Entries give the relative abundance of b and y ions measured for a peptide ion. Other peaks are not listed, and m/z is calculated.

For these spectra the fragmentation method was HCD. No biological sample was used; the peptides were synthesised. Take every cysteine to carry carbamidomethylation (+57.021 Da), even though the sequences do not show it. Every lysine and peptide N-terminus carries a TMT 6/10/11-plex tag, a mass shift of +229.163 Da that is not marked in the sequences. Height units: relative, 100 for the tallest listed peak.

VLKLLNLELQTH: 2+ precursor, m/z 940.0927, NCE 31
156.077 50 y1
257.124 46 y2
329.239 9 b1
385.183 13 y3
442.323 5 b2
498.267 17 y4
570.399 11 b6++
626.941 14 b7++
627.310 7 y5
691.463 65 b8++
740.394 4 y6
748.005 60 b9++
775.977 4 y11++
799.581 12 b3
812.034 100 b10++
854.437 5 y7
862.558 71 b11++
912.665 11 b4
967.521 4 y8
1025.749 13 b5
1080.605 3 y9
1139.792 13 b6
1252.876 14 b7
1381.918 28 b8
1495.002 18 b9
1550.947 4 y11
1623.061 15 b10
1724.109 6 b11

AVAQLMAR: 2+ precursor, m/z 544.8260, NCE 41
175.119 100 y1
246.156 11 y2
301.207 39 b1
345.192 2 y6++
377.197 3 y3
400.276 28 b2
471.313 22 b3
490.281 4 y4
599.371 52 b4
618.339 3 y5
689.376 10 y6
712.456 24 b5
788.445 11 y7
843.496 8 b6

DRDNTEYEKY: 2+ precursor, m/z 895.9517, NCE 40
345.197 80 b1
501.298 47 b2
539.339 100 y2
616.325 82 b3
668.382 44 y3
723.857 83 y9++
805.415 42 b9++
831.445 49 y4
960.458 61 b6
1123.522 18 b7
1175.578 23 y7
1252.564 51 b8
1290.605 36 y8

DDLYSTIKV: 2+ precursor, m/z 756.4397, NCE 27
345.197 33 b1
460.224 72 b2
475.344 31 y2
573.308 30 b3
588.428 13 y3
689.476 12 y4
697.900 100 b8++
736.371 24 b4
776.508 33 y5
823.404 11 b5
924.451 11 b6
939.571 31 y6
1037.535 16 b7
1052.655 42 y7
1167.682 21 y8